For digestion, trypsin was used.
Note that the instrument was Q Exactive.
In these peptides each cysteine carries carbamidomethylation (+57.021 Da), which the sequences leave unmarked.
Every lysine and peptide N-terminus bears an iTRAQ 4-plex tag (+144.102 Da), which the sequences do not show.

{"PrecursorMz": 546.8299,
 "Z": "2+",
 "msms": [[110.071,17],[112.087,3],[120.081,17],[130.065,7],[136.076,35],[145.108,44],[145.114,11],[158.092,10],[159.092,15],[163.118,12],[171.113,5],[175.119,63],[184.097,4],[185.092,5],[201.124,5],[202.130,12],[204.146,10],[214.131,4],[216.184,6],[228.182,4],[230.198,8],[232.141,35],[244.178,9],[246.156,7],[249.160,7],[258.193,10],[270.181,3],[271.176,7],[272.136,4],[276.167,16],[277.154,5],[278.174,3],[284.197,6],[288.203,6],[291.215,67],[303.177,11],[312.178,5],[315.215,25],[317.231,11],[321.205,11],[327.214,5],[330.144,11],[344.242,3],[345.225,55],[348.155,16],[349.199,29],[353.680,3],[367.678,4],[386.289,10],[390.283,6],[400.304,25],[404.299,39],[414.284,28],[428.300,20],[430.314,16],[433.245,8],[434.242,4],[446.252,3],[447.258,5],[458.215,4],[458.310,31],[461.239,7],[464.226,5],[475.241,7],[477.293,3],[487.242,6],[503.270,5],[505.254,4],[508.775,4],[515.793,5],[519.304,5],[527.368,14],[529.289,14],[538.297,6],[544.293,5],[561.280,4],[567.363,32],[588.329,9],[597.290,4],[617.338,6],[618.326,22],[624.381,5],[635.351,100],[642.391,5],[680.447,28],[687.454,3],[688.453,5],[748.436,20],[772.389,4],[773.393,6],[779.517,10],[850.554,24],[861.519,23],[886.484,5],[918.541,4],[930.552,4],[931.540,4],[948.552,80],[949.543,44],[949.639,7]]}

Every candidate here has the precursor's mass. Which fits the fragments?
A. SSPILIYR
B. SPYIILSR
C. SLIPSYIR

C.

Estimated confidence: confident
Peaks accounted for: 112.087 (imm. R-17), 136.076 (imm. Y), 145.108 (whole tag), 158.092 (y1-17), 175.119 (y1), 204.146 (a1), 232.141 (b1), 271.176 (y2-17), 288.203 (y2), 317.231 (a2), 327.214 (b2-18), 330.144 (int. PSY-18), 345.225 (b2), 348.155 (int. PSY), 430.314 (a3), 434.242 (y3-17), 458.310 (b3), 461.239 (int. IPSY), 538.297 (y4), 617.338 (y5-18), 618.326 (y5-17), 624.381 (b5-18), 635.351 (y5), 642.391 (b5), 748.436 (y6), 861.519 (y7), 918.541 (b7)